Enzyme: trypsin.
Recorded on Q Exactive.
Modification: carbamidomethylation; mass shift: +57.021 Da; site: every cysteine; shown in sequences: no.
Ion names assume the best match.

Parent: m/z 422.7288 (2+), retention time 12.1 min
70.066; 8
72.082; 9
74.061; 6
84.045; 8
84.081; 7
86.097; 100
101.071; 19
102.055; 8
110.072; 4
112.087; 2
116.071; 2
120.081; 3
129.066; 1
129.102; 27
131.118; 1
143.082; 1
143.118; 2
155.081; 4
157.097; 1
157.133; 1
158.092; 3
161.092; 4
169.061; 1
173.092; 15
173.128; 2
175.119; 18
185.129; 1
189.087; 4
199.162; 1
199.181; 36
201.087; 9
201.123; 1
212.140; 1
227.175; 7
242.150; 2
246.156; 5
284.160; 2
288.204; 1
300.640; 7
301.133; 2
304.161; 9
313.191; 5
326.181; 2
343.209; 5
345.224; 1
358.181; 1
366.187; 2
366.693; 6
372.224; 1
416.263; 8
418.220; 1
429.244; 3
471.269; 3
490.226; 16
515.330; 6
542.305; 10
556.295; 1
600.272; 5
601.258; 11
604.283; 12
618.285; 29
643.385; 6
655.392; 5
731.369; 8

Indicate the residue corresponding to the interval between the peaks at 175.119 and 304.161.
For a gap of 129.042, the match is glutamate (E), with residue mass 129.043.

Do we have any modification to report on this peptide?
No, none.

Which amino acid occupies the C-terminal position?
Arginine (R)

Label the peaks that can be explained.
175.119 [y1]; 304.161 [y2]; 490.226 [y4]; 618.285 [y5]; 731.369 [y6]; 366.187 [y6++]; 227.175 [b2]; 158.092 [y1-NH3]; 600.272 [y5-H2O]; 601.258 [y5-NH3]; 300.640 [y5-H2O++]; 301.133 [y5-NH3++]; 199.181 [a2]; 242.150 [int(LQ)]; 84.045 [imm E-H2O]; 86.097 [imm L/I]; 101.071 [imm Q]; 102.055 [imm E]; 112.087 [imm R-NH3]

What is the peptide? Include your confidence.
  LLQGEER 99%